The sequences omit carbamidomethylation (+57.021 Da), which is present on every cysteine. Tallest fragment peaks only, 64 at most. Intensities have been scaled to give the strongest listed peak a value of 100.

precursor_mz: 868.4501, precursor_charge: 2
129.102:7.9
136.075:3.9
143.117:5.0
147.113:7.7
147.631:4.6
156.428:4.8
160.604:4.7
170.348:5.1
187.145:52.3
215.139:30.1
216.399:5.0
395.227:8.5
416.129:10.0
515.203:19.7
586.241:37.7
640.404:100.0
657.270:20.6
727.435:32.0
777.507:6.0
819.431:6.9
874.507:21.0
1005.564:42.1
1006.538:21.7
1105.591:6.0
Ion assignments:
147.113  y1 +K
640.404  y6
727.435  y7 +S
874.507  y8 +F
215.139  b2 +TL
129.102  y1-H2O
187.145  a2
395.227  int(PPSI)
Ranked matches:
1. TLAGDSSVMFSPPSIVK | highly likely
Mods: none
Elemental formula: C77H126N18O25S
Calculated monoisotopic mass: 1734.8862 Da
Cleavages seen: 5 of 16
Precursor neutral mass: 1734.886 Da

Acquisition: Species listed for the study: Spodoptera frugiperda and Trichoplusia ni. Recorded for this sample: strain: High Five; material: cells; extract: tryptic peptides, high pH reversed-phase prefractionated; method: MaxQuant Andromeda peak list, HCD FTMS. Cleavage enzyme: trypsin. Charge deconvolution was applied to those fragments whose charge was readable.